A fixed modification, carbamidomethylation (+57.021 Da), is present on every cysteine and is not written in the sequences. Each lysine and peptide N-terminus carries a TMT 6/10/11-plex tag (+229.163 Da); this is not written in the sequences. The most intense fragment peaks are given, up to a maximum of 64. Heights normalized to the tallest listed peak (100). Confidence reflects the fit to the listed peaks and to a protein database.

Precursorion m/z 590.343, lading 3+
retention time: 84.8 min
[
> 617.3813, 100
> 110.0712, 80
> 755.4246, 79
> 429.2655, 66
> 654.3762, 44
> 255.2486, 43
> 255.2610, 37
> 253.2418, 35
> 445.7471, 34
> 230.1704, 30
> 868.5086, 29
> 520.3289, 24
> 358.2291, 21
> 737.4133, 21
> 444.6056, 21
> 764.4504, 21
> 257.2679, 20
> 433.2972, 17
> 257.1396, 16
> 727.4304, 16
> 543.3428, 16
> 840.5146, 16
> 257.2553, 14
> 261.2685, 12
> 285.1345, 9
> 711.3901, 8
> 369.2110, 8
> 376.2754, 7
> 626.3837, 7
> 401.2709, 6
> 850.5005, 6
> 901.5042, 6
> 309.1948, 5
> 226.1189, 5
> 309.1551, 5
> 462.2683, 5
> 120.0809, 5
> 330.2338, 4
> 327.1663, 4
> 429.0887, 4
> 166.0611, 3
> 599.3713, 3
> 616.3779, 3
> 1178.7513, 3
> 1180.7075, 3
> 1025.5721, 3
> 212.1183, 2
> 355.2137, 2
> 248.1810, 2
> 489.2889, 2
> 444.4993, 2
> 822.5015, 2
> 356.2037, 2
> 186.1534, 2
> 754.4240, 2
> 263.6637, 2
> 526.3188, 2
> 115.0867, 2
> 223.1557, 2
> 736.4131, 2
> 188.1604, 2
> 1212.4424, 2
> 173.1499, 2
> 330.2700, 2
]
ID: QAPQTIHFPSGK [confident]
Bond coverage: 11 of 11
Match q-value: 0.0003
Protein: aconitate hydratase (A0A3Q2DEW0)
Residues: 704-715
Species: Cyprinodon variegatus
Residues the ladder does not order: none
Peak annotations: 617.3813 (y4); 110.0712 (imm(H)); 755.4246 (b5); 429.2655 (b2); 654.3762 (b4); 230.1704 (cleaved tag); 868.5086 (b6); 520.3289 (y3); 358.2291 (b1); 737.4133 (b5-H2O); 764.4504 (y5); 433.2972 (y2); 257.1396 (internal HF-CO); 727.4304 (a5); 840.5146 (a6); 285.1345 (internal HF); 376.2754 (y1); 626.3837 (a4); 401.2709 (a2); 850.5005 (b6-H2O); 901.5042 (y6); 309.1948 (y4^2+); 226.1189 (internal PQ); 309.1551 (internal PQT-H2O); 120.0809 (imm(F)); 330.2338 (a1); 327.1663 (internal PQT); 599.3713 (y4-H2O); 526.3188 (b3)

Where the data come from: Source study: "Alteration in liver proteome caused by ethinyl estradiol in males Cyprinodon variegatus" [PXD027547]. Organism: Cyprinodon variegatus. Experimental condition: run type: fraction series; material: liver; sex: male; TMT mix: 5 ethinyl estradiol 100 ng/L pools and 5 solvent control (DMSO) pools; time: 7 days exposure. Peptides were produced with trypsin as the protease. What were the spectra measured on? LTQ Orbitrap Elite.